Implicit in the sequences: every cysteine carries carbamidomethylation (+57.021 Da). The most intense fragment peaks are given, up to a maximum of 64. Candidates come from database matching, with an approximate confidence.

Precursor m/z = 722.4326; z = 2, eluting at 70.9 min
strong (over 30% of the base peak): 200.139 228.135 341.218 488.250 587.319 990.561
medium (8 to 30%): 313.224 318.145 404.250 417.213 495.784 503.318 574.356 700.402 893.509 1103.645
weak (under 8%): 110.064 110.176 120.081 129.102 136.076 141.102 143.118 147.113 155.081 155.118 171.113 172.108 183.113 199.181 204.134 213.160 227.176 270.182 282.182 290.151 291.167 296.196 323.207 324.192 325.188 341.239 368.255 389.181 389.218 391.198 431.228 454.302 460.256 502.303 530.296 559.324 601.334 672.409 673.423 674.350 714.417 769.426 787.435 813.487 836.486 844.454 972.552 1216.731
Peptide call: NLIIPGYVAVISGK (confidence 0.99)
Formula: C68H114N16O18; Mass error: +0.7 ppm; Intensity explained: 85%; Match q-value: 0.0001; Order not fixed by the main ion series: N1-L2
What each peak is:
* 147.11 = y1
* 204.13 = y2
* 291.17 = y3
* 404.25 = y4
* 503.32 = y5
* 574.36 = y6
* 673.42 = y7
* 836.49 = y8
* 893.51 = y9
* 990.56 = y10
* 495.78 = y10++
* 1103.65 = y11
* 1216.73 = y12
* 228.14 = b2
* 341.22 = b3
* 454.30 = b4
* 129.10 = y1-H2O
* 972.55 = y10-H2O
* 323.21 = b3-H2O
* 324.19 = b3-NH3
* 200.14 = a2
* 313.22 = a3
* 143.12 = int VA-CO
* 155.08 = int PG
* 171.11 = int VA
* 199.18 = int LI-CO
* 213.16 = int VI
* 227.18 = int LI
* 270.18 = int VAV
* 318.15 = int PGY
* 391.20 = int GYVA
* 417.21 = int PGYV
* 431.23 = int IPGY
* 488.25 = int PGYVA
* 587.32 = int PGYVAV
* 136.08 = imm(Y)

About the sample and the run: Cleavage enzyme: trypsin. Instrument: Orbitrap Exploris 480 (fragmentation by HCD).